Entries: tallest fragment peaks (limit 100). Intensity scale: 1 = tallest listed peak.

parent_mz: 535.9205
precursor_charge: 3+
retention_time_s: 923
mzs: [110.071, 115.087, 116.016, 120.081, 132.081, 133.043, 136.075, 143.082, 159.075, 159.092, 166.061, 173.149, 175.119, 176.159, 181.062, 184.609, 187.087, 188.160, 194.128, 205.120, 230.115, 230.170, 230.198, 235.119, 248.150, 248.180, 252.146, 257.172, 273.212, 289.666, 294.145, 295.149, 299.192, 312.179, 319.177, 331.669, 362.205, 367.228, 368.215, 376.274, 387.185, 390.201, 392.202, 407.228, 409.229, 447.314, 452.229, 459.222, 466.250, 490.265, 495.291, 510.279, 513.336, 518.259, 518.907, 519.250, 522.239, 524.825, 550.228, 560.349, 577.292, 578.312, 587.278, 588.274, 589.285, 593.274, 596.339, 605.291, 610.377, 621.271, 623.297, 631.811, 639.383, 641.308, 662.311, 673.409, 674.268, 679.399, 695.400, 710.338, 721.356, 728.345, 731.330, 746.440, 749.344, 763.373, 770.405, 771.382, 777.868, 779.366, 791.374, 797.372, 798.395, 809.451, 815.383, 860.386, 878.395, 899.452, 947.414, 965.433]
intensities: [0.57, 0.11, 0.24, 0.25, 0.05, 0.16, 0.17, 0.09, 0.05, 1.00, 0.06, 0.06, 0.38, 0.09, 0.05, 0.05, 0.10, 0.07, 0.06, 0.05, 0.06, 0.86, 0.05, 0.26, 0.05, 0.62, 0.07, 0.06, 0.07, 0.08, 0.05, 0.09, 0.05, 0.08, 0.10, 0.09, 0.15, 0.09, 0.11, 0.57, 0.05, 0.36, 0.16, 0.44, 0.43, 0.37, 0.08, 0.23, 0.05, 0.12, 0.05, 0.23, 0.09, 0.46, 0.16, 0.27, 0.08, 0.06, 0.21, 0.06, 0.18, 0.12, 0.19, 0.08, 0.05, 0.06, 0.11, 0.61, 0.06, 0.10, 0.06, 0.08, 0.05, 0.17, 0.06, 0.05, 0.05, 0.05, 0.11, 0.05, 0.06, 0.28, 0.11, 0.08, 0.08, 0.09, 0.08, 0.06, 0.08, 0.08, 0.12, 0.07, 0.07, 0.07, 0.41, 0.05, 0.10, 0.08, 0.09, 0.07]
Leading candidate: [+229.1629]-C[+57.0215]QSWSSMTPHR
Match probability: 99%
Modified residues: a TMT 6/10/11-plex tag on the N-terminus and carbamidomethylation on C1
Chemical formula: C64[13C]4H105N20[15N]O20S2
Mass error: +0.4 ppm
Cleavages seen: 10 of 10
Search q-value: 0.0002
Precursor neutral mass: 1604.740 Da
Order not fixed by the main ion series: none
Ion assignments: 110.07 [immonium H] | 133.04 [immonium C(cam)] | 159.09 [immonium W] | 175.12 [y1] | 205.12 [y3^2+] | 230.17 [intact tag] | 235.12 [internal PH] | 295.15 [y2-NH3] | 312.18 [y2] | 362.21 [a1] | 390.20 [b1] | 392.20 [y3-NH3] | 409.23 [y3] | 490.27 [a2] | 510.28 [y4] | 518.26 [b2] | 577.29 [a3] | 587.28 [b3-H2O] | 605.29 [b3] | 710.34 [y6-H2O] | 728.35 [y6] | 763.37 [a4] | 791.37 [b4] | 797.37 [y7-H2O] | 815.38 [y7] | 860.39 [b5-H2O] | 878.40 [b5] | 947.41 [b6-H2O] | 965.43 [b6]

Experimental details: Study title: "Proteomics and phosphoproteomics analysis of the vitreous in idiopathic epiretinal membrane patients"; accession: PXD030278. The sample was sourced from Homo sapiens. Sample details: material: vitreous humor. The sample was digested using trypsin. Instrument: Orbitrap Exploris 480; fragmentation: HCD.